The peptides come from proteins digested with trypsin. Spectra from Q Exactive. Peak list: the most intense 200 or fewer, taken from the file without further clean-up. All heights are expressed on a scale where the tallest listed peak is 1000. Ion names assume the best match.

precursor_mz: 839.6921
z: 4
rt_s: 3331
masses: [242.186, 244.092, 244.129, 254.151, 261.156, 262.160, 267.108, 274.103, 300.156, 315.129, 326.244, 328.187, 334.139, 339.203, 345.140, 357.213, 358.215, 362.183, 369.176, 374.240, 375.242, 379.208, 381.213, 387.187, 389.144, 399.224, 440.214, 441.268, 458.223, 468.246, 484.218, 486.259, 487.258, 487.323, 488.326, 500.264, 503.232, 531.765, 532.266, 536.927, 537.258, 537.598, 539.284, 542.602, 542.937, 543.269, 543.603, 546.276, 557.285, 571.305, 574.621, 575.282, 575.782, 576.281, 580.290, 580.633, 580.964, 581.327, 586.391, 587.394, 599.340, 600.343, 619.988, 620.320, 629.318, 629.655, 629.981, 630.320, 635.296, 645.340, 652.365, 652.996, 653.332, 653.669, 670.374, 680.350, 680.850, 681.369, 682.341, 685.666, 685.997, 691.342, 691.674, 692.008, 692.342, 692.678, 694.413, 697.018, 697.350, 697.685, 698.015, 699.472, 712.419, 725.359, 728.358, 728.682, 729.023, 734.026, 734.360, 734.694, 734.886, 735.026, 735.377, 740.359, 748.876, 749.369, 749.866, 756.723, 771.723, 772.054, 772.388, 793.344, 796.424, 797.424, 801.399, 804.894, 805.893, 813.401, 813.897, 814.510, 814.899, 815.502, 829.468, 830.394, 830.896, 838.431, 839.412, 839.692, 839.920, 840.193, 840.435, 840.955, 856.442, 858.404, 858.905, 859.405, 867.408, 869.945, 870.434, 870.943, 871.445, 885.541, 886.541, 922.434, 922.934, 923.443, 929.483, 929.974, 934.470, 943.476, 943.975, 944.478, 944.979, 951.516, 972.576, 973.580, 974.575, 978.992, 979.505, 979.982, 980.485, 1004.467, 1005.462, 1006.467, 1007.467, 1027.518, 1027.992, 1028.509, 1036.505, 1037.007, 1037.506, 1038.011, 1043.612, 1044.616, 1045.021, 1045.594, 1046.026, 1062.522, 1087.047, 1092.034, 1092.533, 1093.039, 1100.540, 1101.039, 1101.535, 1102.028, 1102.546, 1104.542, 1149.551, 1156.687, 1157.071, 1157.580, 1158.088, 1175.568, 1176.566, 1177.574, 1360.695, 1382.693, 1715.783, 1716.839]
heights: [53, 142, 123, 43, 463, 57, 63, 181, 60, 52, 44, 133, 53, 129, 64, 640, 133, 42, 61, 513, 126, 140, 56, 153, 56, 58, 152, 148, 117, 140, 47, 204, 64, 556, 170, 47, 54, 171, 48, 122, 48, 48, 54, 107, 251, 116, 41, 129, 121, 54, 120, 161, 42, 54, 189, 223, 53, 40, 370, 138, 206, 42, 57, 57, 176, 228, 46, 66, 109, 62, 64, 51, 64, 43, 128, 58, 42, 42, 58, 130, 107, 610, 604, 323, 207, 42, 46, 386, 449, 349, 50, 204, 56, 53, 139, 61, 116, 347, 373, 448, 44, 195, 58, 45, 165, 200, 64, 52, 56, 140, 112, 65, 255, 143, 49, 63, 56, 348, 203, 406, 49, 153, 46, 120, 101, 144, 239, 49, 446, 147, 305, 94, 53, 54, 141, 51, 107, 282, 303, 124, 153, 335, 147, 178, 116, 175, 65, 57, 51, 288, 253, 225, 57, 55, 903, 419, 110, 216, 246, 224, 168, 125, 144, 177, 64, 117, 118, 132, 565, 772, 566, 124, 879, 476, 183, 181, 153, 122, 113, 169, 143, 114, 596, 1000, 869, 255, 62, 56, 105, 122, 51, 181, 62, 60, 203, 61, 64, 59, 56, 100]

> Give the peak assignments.
y2 +NK = 261.16, y3 +L = 374.24, y4 +I = 487.32, y5 +V = 586.39, y6 +L = 699.47, y7 +D = 814.51, y8 +A = 885.54, y9 +S = 972.58, y10 +A = 1043.61, y11 +L = 1156.69, b2 +KL = 242.19, b3 +D = 357.21, b7 = 796.42, b9 +HE = 1062.52, b9 2+ = 531.77, b10 +S = 1149.55, b10 2+ = 575.28, b12 2+ +PL = 680.35, b13 2+ +H = 748.88, b14 2+ +E = 813.40, b14 3+ = 542.60, b15 2+ +L = 869.95, b15 3+ = 580.29, b16 2+ +F = 943.48, b16 3+ = 629.32, b17 2+ +A = 978.99, b17 3+ = 653.00, b18 2+ +D = 1036.51, b18 3+ = 691.34, b19 2+ +Q = 1100.54, b19 3+ = 734.03, b20 2+ +L = 1157.07, b20 3+ = 771.72, y2-NH3 = 244.13, b3-H2O = 339.20, b13-NH3 2+ = 740.36, b14-NH3 2+ = 804.89, b16-H2O 2+ = 934.47, b18-NH3 2+ = 1027.99, b19-NH3 2+ = 1092.03, prec 4+ = 839.69, internal-DQ = 244.09, internal-HE = 267.11, internal-SAD = 274.10, internal-ADL = 300.16, internal-ADQ = 315.13, internal-LVI = 326.24, internal-DLV = 328.19, internal-FAD = 334.14, internal-ASAD = 345.14, internal-SADL = 387.19, internal-ADLV = 399.22, internal-LDPN = 440.21, internal-DLVI = 441.27, y2 isotope = 262.16, b3 isotope = 358.22, y3 isotope = 375.24, y4 isotope = 488.33, b9 2+ isotope = 532.27, b10 2+ isotope = 575.78, b10 2+ 2nd isotope = 576.28, y5 isotope = 587.39, b16 3+ isotope = 629.66, b17 3+ isotope = 653.33, b17 3+ 2nd isotope = 653.67, b12 2+ isotope = 680.85, b18 3+ isotope = 691.67, b18 3+ 2nd isotope = 692.01, b18 3+ 3rd isotope = 692.34, b19 3+ isotope = 734.36, b19 3+ 2nd isotope = 734.69, b19 3+ 3rd isotope = 735.03, b20 3+ isotope = 772.05, b20 3+ 2nd isotope = 772.39, b7 isotope = 797.42, b14 2+ isotope = 813.90, y8 isotope = 886.54, b16 2+ isotope = 943.98, b16 2+ 2nd isotope = 944.48, b16 2+ 3rd isotope = 944.98, y9 isotope = 973.58, y9 2nd isotope = 974.58, b18 2+ isotope = 1037.01, b18 2+ 2nd isotope = 1037.51, b18 2+ 3rd isotope = 1038.01, y10 isotope = 1044.62, b19-NH3 2+ isotope = 1092.53, b19-NH3 2+ 2nd isotope = 1093.04, b19 2+ isotope = 1101.04, b19 2+ 2nd isotope = 1101.54, b19 2+ 3rd isotope = 1102.03

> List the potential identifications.
1. KLDPNLDHESPLHELFADQLASADLVILNK: 99%
Probably co-isolated: ALLNSMVIGVTEGFTK (2+, m/z 840.46): y6 = 682.34, y8 = 838.43, y9 = 951.52, y13 = 1382.69